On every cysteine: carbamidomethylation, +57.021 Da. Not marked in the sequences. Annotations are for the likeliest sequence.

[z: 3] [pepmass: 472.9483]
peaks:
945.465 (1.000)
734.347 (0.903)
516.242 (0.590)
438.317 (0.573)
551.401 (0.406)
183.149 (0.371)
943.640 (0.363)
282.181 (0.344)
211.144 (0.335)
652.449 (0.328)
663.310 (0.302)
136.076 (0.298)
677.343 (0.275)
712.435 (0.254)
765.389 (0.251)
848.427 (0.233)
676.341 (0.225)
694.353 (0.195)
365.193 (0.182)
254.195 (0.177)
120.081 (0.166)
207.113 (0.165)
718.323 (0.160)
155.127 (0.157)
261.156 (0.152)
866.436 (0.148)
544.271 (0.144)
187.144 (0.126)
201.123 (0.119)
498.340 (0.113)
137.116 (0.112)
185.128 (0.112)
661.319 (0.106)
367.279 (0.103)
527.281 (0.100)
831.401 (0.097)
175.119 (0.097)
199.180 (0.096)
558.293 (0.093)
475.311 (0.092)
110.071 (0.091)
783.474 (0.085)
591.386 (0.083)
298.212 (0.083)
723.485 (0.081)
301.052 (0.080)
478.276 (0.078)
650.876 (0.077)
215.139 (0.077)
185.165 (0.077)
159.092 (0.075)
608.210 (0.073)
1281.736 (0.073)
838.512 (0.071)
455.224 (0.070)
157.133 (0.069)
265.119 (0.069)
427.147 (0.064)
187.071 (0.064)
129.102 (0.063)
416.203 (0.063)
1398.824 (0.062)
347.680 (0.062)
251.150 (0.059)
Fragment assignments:
mz,ion
155.127,y1 +K(+8.01)
254.195,y2 +V
367.279,y3 +I
438.317,y4 +A
551.401,y5 +L
652.449,y6 +T
723.485,y7 +A
838.512,y8 +D
365.193,b3 +VQH
478.276,b4 +I
694.353,b6 +TD
347.680,b6^2
765.389,b7 +A
866.436,b8 +T
137.116,y1-H2O
650.876,y12-NH3^2
676.341,b6-H2O
848.427,b8-H2O
298.212,internal-LAI
110.071,immonium H
Possible sequences:
- VQHITDATLAIVK(+8.01) (confidence 99%)
Modified residues: a heavy SILAC label on K13 | Formula: C57[13C]6H109N15[15N]2O19 | Calculated monoisotopic mass: 1415.8228 Da | Precursor mass error: +0.2 ppm | Matched intensity: 31% | Protein match: Acylglycerol kinase, mitochondrial (AGK, Q53H12) | Protein's organism: Homo sapiens | Stretches of unproven order: V1-H3

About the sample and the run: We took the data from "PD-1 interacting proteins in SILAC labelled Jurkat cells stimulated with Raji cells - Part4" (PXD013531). The material is from Homo sapiens. Conditions of this sample: strain: Jurkat T cells with heavy-labelled Raji B cells; material: PD-1-OST affinity-purified complexes from cell lysate; extract: Strep-Tactin affinity purification. Proteins were subjected to digestion with trypsin. Measurements were performed with Orbitrap Fusion Lumos as the instrument. The software merged each recognised isotope cluster into one peak at charge 1.